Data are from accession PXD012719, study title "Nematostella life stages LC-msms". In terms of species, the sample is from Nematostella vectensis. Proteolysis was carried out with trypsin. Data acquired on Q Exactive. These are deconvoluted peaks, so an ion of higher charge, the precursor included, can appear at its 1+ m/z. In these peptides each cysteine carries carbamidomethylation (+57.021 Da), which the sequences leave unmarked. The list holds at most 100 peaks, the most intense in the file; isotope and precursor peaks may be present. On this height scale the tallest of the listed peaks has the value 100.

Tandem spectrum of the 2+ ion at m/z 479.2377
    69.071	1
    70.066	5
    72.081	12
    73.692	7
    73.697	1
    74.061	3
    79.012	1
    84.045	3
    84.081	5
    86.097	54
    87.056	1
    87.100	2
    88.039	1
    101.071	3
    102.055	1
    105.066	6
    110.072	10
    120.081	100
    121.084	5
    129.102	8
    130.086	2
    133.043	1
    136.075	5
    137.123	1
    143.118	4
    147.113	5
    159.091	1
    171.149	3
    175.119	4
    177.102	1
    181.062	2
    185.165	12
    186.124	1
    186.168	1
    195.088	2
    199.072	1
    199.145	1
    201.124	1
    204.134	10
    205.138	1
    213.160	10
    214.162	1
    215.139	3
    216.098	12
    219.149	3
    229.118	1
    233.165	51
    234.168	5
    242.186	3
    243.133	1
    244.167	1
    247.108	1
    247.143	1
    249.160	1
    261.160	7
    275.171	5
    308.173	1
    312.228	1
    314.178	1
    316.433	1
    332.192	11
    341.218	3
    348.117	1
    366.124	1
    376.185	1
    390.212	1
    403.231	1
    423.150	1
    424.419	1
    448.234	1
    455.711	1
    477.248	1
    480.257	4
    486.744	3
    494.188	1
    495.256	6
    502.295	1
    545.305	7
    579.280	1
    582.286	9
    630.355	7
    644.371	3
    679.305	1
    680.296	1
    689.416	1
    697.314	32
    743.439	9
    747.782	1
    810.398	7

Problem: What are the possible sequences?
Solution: FLDSYGAGK (firm)

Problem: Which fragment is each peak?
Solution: 147.113: y1 | 204.134: y2 | 275.171: y3 | 332.192: y4 | 495.256: y5 | 582.286: y6 | 697.314: y7 | 810.398: y8 | 261.160: b2 | 376.185: b3 | 129.102: y1-H2O | 130.086: y1-NH3 | 186.124: y2-H2O | 679.305: y7-H2O | 233.165: a2 | 201.124: int(LD-CO) | 229.118: int(LD) | 423.150: int(DSYG) | 84.081: immonium K-NH3 | 86.097: immonium L/I | 88.039: immonium D | 120.081: immonium F | 136.075: immonium Y | 87.100: immonium L/I 13C | 121.084: immonium F 13C | 205.138: y2 13C | 234.168: a2 13C